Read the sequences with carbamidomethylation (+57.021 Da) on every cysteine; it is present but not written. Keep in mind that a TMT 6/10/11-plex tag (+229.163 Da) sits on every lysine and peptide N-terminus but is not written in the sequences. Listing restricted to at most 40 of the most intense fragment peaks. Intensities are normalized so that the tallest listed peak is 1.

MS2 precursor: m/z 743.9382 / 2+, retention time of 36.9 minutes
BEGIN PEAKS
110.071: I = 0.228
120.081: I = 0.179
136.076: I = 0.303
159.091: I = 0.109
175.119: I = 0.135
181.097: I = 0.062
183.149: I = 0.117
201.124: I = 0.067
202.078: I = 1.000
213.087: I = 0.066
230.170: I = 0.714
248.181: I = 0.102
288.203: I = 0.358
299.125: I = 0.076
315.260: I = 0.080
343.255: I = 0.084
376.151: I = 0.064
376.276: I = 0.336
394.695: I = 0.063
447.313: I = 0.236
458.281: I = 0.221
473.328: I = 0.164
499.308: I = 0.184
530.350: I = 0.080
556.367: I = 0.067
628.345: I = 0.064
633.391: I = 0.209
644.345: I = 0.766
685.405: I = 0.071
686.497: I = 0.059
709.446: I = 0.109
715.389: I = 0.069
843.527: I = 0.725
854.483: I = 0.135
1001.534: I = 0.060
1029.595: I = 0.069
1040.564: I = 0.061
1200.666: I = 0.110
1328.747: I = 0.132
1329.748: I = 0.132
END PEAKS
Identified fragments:
ion	m/z
y2	447.313
y3	633.391
y5	843.527
y7	1029.595
b1	343.255
b2	458.281
b4	644.345
b6	854.483
b7	1040.564
a1	315.260
immonium W	159.091
intact tag	230.170
Ranking:
1. LDADPLWKA, probability 0.99
Modifications: only the fixed ones | Chemical formula: C64[13C]8H113N13[15N]2O18 | Calculated monoisotopic mass: 1485.8597 Da | Observed mass: 1485.862 Da | Specificity: one end was not made by the enzyme | Order taken from the database: A3-D4, P5-L6, K8-A9

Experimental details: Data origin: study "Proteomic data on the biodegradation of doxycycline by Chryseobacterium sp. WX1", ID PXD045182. Derived from Chryseobacterium sp. P567. Sample conditions: strain: WX1; material: cells; time: 24 h; medium: doxycycline degradation medium. Enzyme: trypsin. The mass spectrometer used was Orbitrap Exploris 480, with HCD as the fragmentation method.